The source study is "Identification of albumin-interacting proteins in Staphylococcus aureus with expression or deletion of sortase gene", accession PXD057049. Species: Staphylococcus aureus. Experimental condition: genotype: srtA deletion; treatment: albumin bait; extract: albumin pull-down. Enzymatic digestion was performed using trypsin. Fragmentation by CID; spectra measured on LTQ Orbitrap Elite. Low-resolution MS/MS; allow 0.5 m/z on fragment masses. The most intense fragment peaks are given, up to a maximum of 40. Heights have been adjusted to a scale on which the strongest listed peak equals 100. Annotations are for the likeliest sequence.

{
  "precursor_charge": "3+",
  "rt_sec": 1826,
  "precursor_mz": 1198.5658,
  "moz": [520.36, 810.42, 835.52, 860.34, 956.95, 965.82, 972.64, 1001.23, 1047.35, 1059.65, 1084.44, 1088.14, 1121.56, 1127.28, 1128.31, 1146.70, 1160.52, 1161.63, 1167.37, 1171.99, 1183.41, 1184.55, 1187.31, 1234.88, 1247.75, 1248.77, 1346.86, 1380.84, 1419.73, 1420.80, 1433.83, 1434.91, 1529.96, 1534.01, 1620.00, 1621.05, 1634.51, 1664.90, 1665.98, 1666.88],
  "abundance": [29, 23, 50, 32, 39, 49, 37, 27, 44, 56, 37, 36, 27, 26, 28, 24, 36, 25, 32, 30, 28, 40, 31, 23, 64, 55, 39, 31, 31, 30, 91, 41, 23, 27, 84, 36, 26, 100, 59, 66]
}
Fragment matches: nothing assigned
Interpretation: no peptide assigned